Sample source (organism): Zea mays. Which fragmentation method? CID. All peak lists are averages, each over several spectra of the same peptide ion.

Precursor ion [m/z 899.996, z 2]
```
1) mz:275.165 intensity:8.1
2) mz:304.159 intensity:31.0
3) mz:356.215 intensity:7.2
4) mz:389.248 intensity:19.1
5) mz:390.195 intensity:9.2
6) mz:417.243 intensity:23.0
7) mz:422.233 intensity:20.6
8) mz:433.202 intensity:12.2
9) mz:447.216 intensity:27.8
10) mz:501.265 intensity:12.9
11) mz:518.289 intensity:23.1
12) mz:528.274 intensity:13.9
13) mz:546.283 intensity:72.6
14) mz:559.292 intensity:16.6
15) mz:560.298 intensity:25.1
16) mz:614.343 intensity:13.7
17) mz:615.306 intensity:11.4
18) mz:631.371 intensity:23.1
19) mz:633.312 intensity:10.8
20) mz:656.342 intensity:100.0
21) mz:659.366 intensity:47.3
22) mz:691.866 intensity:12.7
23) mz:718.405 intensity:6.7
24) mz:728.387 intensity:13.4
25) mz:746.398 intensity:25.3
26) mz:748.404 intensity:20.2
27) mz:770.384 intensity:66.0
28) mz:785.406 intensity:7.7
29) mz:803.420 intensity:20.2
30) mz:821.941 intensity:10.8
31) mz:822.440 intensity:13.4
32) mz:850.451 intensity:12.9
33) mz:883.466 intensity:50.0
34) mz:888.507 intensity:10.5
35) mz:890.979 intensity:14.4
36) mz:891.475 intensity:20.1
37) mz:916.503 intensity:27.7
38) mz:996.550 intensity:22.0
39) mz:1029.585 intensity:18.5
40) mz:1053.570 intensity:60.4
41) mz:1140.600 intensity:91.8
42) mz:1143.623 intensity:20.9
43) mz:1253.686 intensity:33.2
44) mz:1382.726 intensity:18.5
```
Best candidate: VGFLEISGLLNPHFQK
Certainty: high
Theoretical neutral mass: 1797.9778 Da
Explained intensity: 92%
Cleavages seen: 14 of 15
Peak assignments: {"y(2)": 275.17, "y(3)": 422.23, "y(4)": 559.29, "y(5)": 656.34, "y(6)": 770.38, "y(7)": 883.47, "y(8)": 996.55, "y(9)": 1053.57, "y(10)": 1140.60, "y(11)": 1253.69, "y(12)": 1382.73, "y(12)^2+": 691.87, "y(13)^2+": 748.40, "y(14)^2+": 821.94, "y(15)^2+": 850.45, "b(3)": 304.16, "b(4)": 417.24, "b(5)": 546.28, "b(6)": 659.37, "b(7)": 746.40, "b(8)": 803.42, "b(9)": 916.50, "b(10)": 1029.59, "b(11)": 1143.62, "b(5)-18": 528.27, "b(7)-18": 728.39, "b(8)-18": 785.41, "a(4)": 389.25, "a(5)": 518.29, "a(6)": 631.37, "a(7)": 718.41, "a(9)": 888.51, "parent-18^2+": 890.98, "parent-17^2+": 891.48, "int(LEI)": 356.22, "int(FLE)": 390.20, "int(GFLE)": 447.22, "y(14)^2+ 13C": 822.44}